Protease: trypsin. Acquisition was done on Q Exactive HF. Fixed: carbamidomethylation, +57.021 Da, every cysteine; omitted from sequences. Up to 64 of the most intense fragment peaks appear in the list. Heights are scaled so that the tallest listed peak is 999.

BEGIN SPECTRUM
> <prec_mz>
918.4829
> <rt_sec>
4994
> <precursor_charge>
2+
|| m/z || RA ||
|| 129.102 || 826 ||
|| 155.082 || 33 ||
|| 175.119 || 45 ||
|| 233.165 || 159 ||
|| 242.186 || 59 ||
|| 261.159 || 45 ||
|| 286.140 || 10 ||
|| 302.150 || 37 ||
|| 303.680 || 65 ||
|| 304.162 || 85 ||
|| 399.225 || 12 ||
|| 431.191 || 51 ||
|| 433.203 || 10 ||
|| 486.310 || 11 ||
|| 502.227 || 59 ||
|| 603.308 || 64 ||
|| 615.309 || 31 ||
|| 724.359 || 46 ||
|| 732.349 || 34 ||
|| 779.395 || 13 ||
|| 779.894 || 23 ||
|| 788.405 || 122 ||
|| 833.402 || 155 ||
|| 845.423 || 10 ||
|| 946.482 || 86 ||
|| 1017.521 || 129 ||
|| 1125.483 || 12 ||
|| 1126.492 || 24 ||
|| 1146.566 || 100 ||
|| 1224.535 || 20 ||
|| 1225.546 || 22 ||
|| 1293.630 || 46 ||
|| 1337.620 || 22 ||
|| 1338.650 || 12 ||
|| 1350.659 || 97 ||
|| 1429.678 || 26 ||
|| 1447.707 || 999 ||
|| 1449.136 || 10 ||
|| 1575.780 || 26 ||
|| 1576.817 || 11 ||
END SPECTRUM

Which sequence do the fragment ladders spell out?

With m/z 918.4829 and charge 2+, the precursor has a neutral mass of 1834.951 Da.

The y series goes from the C-terminus, and its starting value is water plus a proton (19.018):
y1 175.119: +156.101 = R
y2 304.162: +129.043 = E
y3 433.203: +129.041 = E
y5 603.308: +170.105 = a gap consistent with A + V, or G + L/I
y6 732.349: +129.041 = E
y7 833.402: +101.053 = T
y8 946.482: +113.080 = L/I
y9 1017.521: +71.039 = A
y10 1146.566: +129.045 = E
y11 1293.630: +147.064 = F
y12 1350.659: +57.029 = G
y13 1447.707: +97.048 = P
Taking the last y ion from MH+ leaves 388.25 = an unread stretch

b ions: N-terminus first, starting mass one proton (1.007):
b2 261.159: +260.152 = a gap consistent with F + L/I
b4 486.310: +225.151 = a gap consistent with K + P

b 261.159 plus y 1447.707 differs from the neutral mass plus two protons by 128.10 = K

Combined: [260.152]KPGFEALTE[170.105]EER. These steps give only the mass of each gap. I and L are not distinguished.

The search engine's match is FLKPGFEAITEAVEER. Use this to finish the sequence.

Gap 260.152 -> FL (260.152)
Gap 170.105 -> AV (170.106)
Total: 1834.947 Da calculated, 1834.951 Da from the precursor.

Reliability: 99%
Identified fragments:
155.082  internal-PG
175.119  y1
233.165  a2
242.186  internal-LK
261.159  b2
302.150  internal-PGF
304.162  y2
431.191  internal-PGFE
433.203  y3
486.310  b4
502.227  internal-PGFEA
603.308  y5
724.359  y13^2
732.349  y6
779.395  y14-18^2
779.894  y14-17^2
788.405  y14^2
833.402  y7
946.482  y8
1017.521  y9
1146.566  y10
1293.630  y11
1350.659  y12
1429.678  y13-18
1447.707  y13